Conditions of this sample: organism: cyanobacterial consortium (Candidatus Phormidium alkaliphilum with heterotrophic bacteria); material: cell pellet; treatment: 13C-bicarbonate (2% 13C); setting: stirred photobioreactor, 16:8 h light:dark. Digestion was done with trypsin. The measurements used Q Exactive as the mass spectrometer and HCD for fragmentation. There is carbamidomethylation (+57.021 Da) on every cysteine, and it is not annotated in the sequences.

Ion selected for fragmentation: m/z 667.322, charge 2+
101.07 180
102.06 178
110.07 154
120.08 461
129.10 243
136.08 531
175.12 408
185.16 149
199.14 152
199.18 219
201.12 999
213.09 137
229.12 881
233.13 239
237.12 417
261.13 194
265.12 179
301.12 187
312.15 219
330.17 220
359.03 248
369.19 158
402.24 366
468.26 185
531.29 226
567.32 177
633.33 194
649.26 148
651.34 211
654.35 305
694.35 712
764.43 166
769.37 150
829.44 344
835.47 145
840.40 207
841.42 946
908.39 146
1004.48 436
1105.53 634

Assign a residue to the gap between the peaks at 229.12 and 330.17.
The distance between the peaks is 101.05, which fits the residue mass of threonine (T), 101.05.

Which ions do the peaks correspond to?
175.12 y1
402.24 y4
531.29 y5
694.35 y6
841.42 y7
1004.48 y8
1105.53 y9
229.12 b2
330.17 b3
312.15 b3-18
201.12 a2
237.12 int TY-28
265.12 int TY
102.06 imm E
120.08 imm F
136.08 imm Y

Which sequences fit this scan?
VETYFYEGGIR (prob. 0.99)

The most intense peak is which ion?
Ion a2 is the peak at m/z 201.12: the first 2 residues (VE), charge 1+, minus CO.

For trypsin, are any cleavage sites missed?
No missed sites.